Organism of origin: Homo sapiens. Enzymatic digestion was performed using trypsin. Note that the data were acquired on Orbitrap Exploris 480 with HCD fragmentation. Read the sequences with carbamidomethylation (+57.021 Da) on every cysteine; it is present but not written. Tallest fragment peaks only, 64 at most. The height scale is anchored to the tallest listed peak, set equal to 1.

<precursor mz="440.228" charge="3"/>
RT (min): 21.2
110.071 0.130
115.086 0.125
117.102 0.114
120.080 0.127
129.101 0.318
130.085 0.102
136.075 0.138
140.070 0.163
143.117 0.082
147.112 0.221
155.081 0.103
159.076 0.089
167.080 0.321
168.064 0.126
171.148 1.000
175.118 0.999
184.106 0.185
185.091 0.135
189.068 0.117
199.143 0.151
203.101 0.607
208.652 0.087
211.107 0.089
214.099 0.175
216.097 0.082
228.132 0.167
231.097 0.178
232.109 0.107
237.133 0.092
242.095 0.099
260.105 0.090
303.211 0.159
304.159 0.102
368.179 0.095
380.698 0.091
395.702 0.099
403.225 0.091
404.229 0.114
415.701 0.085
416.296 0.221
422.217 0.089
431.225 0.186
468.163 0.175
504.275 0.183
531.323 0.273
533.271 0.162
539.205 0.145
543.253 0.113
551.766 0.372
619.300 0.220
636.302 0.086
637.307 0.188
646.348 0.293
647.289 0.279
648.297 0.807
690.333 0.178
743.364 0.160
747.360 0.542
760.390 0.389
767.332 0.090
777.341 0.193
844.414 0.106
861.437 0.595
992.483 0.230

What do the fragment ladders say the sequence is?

Taking the precursor at m/z 440.228 with its charge of 3+, we get a neutral mass of 1317.662 Da.

y ladder as read from the C-terminus, with water plus a proton (19.018) as the base:
y1 175.118: +156.100 = R
y2 303.211: +128.093 = K
y3 416.296: +113.085 = L/I
y4 531.323: +115.027 = D
y5 646.348: +115.025 = D
y6 760.390: +114.042 = N
y7 861.437: +101.047 = T
y8 992.483: +131.046 = M
Gap from the last y ion to MH+: 326.19 = a stretch that the mass alone does not identify

Putting the steps together: [gap 326.19]MTNDDLKR. This is not a full sequence. Leu and Ile weigh the same, so both are written L.

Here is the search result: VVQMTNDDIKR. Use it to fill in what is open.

Gap 326.19 -> VVQ (326.195)
The whole peptide comes to 1317.671 Da, against 1317.662 measured.

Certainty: 99%
Ions assigned:
- y1, 175.118
- y2, 303.211
- y3, 416.296
- y3++, 208.652
- y4, 531.323
- y5, 646.348
- y6, 760.390
- y6++, 380.698
- y7, 861.437
- y7++, 431.225
- y8, 992.483
- b2, 199.143
- y6-NH3, 743.364
- y7-NH3, 844.414
- y7-H2O++, 422.217
- y9-H2O++, 551.766
- a2, 171.148